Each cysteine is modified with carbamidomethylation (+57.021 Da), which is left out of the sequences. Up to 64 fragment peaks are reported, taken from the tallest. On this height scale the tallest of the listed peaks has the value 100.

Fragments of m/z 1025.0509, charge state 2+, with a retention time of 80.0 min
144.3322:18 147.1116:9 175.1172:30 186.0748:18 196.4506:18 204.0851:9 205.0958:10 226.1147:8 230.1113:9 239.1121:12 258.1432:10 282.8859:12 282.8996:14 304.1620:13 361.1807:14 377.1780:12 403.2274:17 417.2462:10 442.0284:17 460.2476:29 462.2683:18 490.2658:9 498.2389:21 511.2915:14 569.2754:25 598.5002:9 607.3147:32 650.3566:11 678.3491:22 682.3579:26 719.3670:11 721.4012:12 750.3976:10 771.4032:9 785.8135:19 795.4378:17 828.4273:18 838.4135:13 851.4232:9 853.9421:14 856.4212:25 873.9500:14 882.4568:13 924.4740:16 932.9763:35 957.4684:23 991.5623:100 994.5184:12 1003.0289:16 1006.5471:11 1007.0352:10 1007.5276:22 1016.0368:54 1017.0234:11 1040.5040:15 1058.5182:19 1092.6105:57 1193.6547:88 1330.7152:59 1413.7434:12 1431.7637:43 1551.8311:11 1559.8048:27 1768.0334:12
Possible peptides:
* AITGFQTHTTPVLLAHGER [confident]
Mods: none
Chemical formula: C91H145N27O27
Precursor mass error: +3.4 ppm
Matched intensity: 68%
Cleavages seen: 16 of 18
Protein's organism: Sparus aurata
Order not fixed by the main ion series: A1-I2, P11-V12
What each peak is: {"y1+": 175.1172, "y2+": 304.1620, "y3+": 361.1807, "y4+": 498.2389, "y5+": 569.2754, "y6+": 682.3579, "y7+": 795.4378, "y9+": 991.5623, "y10+": 1092.6105, "y11+": 1193.6547, "y12+": 1330.7152, "y13+": 1431.7637, "y14+": 1559.8048, "y15++": 853.9421, "y16++": 882.4568, "y17++": 932.9763, "b5+": 490.2658, "b7+": 719.3670, "b8+": 856.4212, "b9+": 957.4684, "b10+": 1058.5182, "b15+": 1551.8311, "y13-H2O+": 1413.7434, "y14-H2O++": 771.4032, "y16-NH3++": 873.9500, "y17-NH3++": 924.4740, "b8-H2O+": 838.4135, "b10-H2O+": 1040.5040, "a5+": 462.2683, "a8+": 828.4273, "prec-H2O++": 1016.0368, "int. GF": 205.0958, "int. QT": 230.1113, "int. TH": 239.1121, "int. FQT": 377.1780}

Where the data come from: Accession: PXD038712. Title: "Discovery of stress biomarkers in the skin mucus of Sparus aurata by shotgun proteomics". Biological source: Sparus aurata. The sample: material: skin mucus; treatment: hypoxia. Proteolytic enzyme: trypsin. Data acquired on Q Exactive.